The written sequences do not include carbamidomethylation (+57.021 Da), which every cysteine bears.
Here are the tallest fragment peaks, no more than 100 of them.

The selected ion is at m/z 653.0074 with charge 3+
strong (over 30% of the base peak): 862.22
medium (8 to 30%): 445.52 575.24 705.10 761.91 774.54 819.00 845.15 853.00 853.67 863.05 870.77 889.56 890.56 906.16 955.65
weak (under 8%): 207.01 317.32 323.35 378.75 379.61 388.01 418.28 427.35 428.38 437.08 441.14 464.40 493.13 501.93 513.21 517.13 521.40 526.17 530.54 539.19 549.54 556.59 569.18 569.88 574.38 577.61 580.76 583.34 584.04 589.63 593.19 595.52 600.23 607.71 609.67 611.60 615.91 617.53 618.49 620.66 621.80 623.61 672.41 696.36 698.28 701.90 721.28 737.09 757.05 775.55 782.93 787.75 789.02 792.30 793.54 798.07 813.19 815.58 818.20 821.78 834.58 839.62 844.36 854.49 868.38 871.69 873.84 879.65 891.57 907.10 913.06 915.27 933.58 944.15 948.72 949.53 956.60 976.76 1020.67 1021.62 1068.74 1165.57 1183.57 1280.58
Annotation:
| m/z | ion |
|---|---|
| 862.22 | y(15)^2 |
| 889.56 | y(8) |
| 705.10 | y(12)^2 |
| 774.54 | y(7) |
| 890.56 | y(8) isotope |
| 445.52 | y(4) or y(8)^2 |
| 761.91 | y(13)^2 |
| 853.00 | y(15)-H2O^2 |
| 870.77 | b(15)^2 |
| 955.65 | b(8) |
| 906.16 | b(16)^2 |
| 775.55 | y(7) isotope |
| 1183.57 | b(10) |
| 317.32 | y(3) |
| 1068.74 | b(9) |
| 956.60 | b(8) isotope |
Suggested sequence: AYSNIKDYIDEAEKVAK 99%
Mods: none
Molecular formula: C87H137N21O30
Monoisotopic mass: 1955.9840 Da
Mass error: +8.3 ppm
Explained intensity: 39%
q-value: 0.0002
From protein: Laminin subunit alpha-2 (LAMA2, P24043)
Location: 1927-1943
Precursor neutral mass: 1956.000 Da
Residues the ladder does not order: A1-Y2, S3-N4, K6-Y8, E11-K14

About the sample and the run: The sample was prepared from Homo sapiens. The sample: material: testis decellularized extracellular matrix; clinical group: idiopathic non-obstructive azoospermia; extract: urea/thiourea/CHAPS/Zwittergent solubilized ECM proteins, tryptic FASP digest. The peptides come from proteins digested with trypsin. Tandem mass spectra were obtained on LTQ Orbitrap. The fragment scans are low resolution (about ±0.5 m/z).